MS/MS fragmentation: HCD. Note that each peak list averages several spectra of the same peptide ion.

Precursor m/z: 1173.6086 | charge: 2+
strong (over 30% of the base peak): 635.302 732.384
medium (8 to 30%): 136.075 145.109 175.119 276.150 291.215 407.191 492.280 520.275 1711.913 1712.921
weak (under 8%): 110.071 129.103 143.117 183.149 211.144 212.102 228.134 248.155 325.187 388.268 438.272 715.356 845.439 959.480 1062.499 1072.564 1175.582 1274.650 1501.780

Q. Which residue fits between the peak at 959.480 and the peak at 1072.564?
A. The step is 113.084; leucine or isoleucine (L/I) has residue mass 113.084 and matches it.

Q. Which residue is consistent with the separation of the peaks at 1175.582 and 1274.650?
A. The separation is 99.068, consistent with valine (V) at residue mass 99.068.

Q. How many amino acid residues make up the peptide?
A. Length: 20 residues.

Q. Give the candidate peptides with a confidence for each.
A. (+144.10)-MMLDPLGGIVITNDGNC(+57.02)ILR
Probability: 99%

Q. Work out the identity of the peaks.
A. 145.109 intact tag | 175.119 y1+ | 183.149 int. PL-CO | 211.144 int. PL | 228.134 int. LGG | 248.155 a1+ | 276.150 b1+ | 325.187 int. PLGG | 407.191 b2+ | 438.272 int. PLGGI | 492.280 a3+ | 520.275 b3+ | 635.302 b4+ | 715.356 y6-NH3+ | 732.384 y6+ | 845.439 b6+ | 959.480 b8+ | 1062.499 y9+ | 1072.564 b9+ | 1175.582 y10+ | 1274.650 y11+ | 1501.780 y14+ | 1711.913 y16+ | 1712.921 y16+ 13C

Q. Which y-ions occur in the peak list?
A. y1, y6, y9, y10, y11, y14 and y16.